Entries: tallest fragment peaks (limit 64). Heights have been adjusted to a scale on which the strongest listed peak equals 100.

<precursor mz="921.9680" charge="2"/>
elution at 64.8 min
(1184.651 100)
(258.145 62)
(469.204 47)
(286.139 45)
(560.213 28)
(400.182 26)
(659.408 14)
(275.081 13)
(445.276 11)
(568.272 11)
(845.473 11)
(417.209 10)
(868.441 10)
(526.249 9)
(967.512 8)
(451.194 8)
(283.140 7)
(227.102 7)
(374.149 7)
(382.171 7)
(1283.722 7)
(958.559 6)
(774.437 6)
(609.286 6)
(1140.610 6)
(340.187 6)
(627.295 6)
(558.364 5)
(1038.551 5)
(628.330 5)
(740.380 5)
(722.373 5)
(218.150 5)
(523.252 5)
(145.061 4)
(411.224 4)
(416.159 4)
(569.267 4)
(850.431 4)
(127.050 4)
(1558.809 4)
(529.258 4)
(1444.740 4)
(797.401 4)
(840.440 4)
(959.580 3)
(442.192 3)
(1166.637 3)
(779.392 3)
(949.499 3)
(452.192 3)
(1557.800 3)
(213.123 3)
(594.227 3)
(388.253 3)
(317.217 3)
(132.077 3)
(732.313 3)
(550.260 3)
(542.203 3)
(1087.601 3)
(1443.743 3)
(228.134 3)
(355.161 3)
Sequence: (cam)-DLNC(cam)VPEIADTLGAVAK (low) / D(cam)LNC(cam)VPEIADTLGAVAK (very low)
The fragments leave the site open.
Explained peaks for the leading candidate:
218.150	y2
317.217	y3
388.253	y4
445.276	y5
558.364	y6
659.408	y7
774.437	y8
845.473	y9
958.559	y10
1087.601	y11
1184.651	y12
1283.722	y13
1443.743	y14
722.373	y14++
1557.800	y15
779.392	y15++
286.139	b2
400.182	b3
560.213	b4
1166.637	y12-H2O
382.171	b3-H2O
542.203	b4-H2O
145.061	a1
258.145	a2
227.102	int(PE)
228.134	int(LN)
275.081	int(NC(cam))
340.187	int(PEI)
374.149	int(NC(cam)V)
411.224	int(PEIA)
526.249	int(PEIAD)
627.295	int(PEIADT)
1444.740	y14 iso1
1558.809	y15 iso1

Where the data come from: The biological material was derived from Homo sapiens. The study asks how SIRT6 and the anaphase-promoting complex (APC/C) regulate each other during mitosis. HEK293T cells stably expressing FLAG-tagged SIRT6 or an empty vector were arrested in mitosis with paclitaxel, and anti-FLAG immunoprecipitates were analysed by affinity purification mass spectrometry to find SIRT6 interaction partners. Conditions of this sample: strain: HEK293T; material: cells; treatment: paclitaxel (mitotic arrest); time: mitosis; medium: DMEM with 10% fetal bovine serum; extract: anti-FLAG immunoprecipitation, in-gel digest. Protease used: trypsin. Which instrument and fragmentation? Q Exactive HF and HCD.